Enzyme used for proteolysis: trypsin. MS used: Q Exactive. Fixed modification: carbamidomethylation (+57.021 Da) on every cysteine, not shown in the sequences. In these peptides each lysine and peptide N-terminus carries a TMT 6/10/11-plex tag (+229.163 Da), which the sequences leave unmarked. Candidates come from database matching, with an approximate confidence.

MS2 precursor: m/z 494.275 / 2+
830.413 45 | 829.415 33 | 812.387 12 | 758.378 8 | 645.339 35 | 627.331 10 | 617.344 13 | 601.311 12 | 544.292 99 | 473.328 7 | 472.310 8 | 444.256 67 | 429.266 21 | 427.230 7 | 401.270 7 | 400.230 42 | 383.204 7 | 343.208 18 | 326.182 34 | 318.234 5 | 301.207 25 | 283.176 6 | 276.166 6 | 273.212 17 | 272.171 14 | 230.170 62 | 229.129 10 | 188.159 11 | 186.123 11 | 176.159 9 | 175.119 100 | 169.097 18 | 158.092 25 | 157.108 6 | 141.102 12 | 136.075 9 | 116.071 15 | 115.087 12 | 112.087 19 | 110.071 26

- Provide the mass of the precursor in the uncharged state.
  Computed: 986.535 Da. Method: (m/z − 1.00728) × 2.

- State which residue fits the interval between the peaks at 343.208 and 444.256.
  Here the gap is 101.048, a match for threonine (T) with its residue mass of 101.048.

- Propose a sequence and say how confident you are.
  AQDTPAR
Confidence: confident

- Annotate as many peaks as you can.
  [(112.087, "imm. R-NH3"), (141.102, "int(PA-CO)"), (157.108, "y1-H2O+"), (158.092, "y1-NH3+"), (169.097, "int(PA)"), (175.119, "y1+"), (229.129, "y2-NH3+"), (230.170, "intact tag"), (273.212, "a1+"), (301.207, "b1+"), (326.182, "y3-NH3+"), (343.208, "y3+"), (401.270, "a2+"), (427.230, "y4-NH3+"), (429.266, "b2+"), (444.256, "y4+"), (544.292, "b3+"), (617.344, "a4+"), (627.331, "b4-H2O+"), (645.339, "b4+")]

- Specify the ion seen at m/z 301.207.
  Peak m/z 301.207 -> b1+: the first residue (A), charge 1+.